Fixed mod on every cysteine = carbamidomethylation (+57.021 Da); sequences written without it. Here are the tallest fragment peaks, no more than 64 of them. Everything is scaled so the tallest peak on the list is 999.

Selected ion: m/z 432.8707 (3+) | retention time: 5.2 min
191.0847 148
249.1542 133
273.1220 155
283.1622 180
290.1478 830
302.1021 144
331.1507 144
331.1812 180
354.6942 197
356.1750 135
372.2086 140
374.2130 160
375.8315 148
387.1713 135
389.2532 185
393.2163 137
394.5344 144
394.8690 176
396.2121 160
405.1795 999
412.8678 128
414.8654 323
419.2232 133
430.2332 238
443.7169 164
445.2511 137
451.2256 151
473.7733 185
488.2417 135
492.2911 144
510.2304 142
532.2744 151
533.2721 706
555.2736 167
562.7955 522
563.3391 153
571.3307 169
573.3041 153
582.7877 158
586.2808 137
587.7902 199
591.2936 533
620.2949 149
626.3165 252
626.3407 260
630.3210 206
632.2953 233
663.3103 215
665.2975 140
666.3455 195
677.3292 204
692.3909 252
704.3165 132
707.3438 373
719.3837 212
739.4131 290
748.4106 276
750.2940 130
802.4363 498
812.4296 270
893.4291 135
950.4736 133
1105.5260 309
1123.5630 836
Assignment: DGGGRFSSKDDR
Estimated probability: 0.99
Mods: none | Molecular formula: C51H81N19O21 | Theoretical neutral mass: 1295.5854 Da | Explained intensity: 26% | Backbone bonds with an ion: 6 of 11 | Neutral mass: 1295.590 Da | Order not shown by the fragments: G2-F6, D11-R12
Annotated peaks: 273.1220 = y(2)-NH3+, 290.1478 = y(2)+, 387.1713 = y(3)-H2O+, 405.1795 = y(3)+, 533.2721 = y(4)+, 582.7877 = y(11)-NH3++, 591.2936 = y(11)++, 620.2949 = y(5)+, 707.3438 = y(6)+

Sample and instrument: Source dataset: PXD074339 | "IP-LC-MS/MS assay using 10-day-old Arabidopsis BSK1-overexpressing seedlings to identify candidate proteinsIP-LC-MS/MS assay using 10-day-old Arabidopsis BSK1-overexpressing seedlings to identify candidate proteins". The sample was sourced from Arabidopsis thaliana. The study seeks proteins that interact with the kinase BSK1 in Arabidopsis. Recorded for this sample: material: seedlings; time: 10 days; extract: anti-GFP immunoprecipitation. Digest: trypsin. Fragment spectra were generated by CID and measured on timsTOF Pro.